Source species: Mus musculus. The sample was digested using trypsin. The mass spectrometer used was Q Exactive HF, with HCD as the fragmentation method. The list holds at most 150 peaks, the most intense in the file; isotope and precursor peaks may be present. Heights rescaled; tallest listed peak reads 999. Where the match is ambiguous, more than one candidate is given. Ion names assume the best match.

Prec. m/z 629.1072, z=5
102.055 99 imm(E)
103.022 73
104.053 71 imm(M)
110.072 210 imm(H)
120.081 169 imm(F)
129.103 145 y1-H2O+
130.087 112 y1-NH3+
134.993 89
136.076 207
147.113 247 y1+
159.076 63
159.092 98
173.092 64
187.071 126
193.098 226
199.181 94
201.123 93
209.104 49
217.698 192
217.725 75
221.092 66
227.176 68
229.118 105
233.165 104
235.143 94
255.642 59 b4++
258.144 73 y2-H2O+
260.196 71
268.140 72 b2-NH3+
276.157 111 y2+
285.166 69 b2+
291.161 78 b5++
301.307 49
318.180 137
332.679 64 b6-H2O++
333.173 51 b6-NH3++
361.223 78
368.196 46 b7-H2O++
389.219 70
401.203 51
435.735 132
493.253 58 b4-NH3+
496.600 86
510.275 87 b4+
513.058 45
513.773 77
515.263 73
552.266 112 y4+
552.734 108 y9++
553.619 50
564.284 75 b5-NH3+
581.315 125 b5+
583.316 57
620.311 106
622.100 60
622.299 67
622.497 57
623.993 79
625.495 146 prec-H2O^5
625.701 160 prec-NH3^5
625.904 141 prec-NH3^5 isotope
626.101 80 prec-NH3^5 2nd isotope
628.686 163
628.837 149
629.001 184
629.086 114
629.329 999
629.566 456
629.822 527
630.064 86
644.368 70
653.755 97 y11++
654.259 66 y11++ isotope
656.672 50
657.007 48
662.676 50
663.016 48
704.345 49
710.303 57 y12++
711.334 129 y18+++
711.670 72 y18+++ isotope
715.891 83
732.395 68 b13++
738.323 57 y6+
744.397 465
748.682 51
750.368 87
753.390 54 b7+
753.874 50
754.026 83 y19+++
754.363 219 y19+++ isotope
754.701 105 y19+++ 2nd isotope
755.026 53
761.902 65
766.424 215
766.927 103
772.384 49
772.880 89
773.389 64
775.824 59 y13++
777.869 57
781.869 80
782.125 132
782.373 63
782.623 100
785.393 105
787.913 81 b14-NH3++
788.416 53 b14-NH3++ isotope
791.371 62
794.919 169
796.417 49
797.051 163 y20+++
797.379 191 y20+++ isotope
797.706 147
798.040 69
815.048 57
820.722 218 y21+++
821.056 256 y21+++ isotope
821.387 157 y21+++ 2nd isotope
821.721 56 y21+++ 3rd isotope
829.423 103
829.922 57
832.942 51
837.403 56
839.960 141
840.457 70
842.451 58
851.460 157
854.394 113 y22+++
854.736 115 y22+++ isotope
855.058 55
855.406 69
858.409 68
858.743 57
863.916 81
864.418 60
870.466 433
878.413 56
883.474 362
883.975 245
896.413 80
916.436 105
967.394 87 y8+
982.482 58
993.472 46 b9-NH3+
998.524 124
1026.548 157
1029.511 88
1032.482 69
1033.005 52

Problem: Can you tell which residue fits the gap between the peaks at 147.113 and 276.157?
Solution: The interval measures 129.044 and matches glutamate (E), residue mass 129.043.

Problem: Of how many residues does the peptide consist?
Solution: It has 27 residues.

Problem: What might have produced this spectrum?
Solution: QRPQATAEQIRLAQMISDHNDADFEEK
Certainty: confident
Probable second peptide in the scan: LFGAPEPSTIAR, 2+, precursor 629.84. Ions: b3+ 318.18, b4+ 389.22, y6+ 644.37, y8+ 870.47, y10+ 998.52